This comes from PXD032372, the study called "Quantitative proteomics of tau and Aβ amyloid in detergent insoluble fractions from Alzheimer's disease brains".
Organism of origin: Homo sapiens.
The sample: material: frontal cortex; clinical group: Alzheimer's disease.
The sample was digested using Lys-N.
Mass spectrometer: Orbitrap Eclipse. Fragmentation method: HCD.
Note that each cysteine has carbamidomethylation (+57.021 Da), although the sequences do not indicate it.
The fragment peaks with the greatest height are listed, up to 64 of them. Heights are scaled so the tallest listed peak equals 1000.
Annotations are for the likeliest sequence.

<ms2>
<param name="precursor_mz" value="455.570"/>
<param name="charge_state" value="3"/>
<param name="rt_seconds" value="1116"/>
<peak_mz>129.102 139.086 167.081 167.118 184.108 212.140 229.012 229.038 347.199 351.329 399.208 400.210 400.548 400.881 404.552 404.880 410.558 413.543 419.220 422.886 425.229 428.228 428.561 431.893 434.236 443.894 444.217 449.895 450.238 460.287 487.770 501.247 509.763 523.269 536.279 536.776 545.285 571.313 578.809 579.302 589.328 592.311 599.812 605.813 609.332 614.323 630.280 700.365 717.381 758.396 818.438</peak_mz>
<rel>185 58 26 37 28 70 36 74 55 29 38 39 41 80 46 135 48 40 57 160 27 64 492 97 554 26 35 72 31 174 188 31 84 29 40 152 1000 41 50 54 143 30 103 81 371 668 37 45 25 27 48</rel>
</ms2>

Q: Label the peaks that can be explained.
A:
347.199 y3
460.287 y4
589.328 y5
717.381 y6
818.438 y7
487.770 y8++
545.285 y9++
609.332 y10++
571.313 y5-H2O
700.365 y6-NH3
536.279 y9-H2O++
536.776 y9-NH3++
212.140 b2-CH4SO
434.236 precursor-CH4SO+++
449.895 precursor-NH3+++

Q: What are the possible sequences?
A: M[Oxidation]KDRTQELRTA (firm, 99%)